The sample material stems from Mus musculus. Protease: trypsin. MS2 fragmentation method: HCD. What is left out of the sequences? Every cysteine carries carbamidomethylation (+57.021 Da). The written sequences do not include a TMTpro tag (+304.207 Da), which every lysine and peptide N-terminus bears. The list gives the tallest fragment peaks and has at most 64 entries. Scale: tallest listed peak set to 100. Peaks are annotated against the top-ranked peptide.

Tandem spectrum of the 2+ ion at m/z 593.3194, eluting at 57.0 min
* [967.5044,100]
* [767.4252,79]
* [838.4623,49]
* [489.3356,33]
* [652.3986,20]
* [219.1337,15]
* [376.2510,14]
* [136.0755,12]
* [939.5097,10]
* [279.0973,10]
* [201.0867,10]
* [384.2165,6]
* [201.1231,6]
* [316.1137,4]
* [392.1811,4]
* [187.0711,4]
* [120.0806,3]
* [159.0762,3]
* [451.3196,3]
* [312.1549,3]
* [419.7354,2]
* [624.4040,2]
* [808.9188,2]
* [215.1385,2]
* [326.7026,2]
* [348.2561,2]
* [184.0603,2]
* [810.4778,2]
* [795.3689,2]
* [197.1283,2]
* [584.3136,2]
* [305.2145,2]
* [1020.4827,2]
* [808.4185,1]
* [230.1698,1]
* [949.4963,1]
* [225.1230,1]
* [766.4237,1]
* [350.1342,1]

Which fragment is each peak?
* 136.08 = Imm-Y
* 159.08 = DA-CO internal
* 187.07 = DA internal
* 201.09 = AE internal
* 201.12 = y2-H2O
* 219.13 = y2
* 279.10 = YD internal
* 305.21 = intact tag
* 316.11 = DAE internal
* 348.26 = a1
* 350.13 = YDA internal
* 376.25 = b1
* 392.18 = LYD internal
* 489.34 = b2
* 584.31 = parent-H2O²⁺
* 624.40 = a3
* 652.40 = b3
* 767.43 = b4
* 838.46 = b5
* 939.51 = a6
* 949.50 = b6-H2O
* 967.50 = b6

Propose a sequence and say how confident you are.
ALYDAELS [99%]

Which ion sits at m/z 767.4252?
Ion b4 is the peak at m/z 767.4252: the first 4 residues (ALYD), charge 1+.

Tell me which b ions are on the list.
b1, b2, b3, b4, b5 and b6.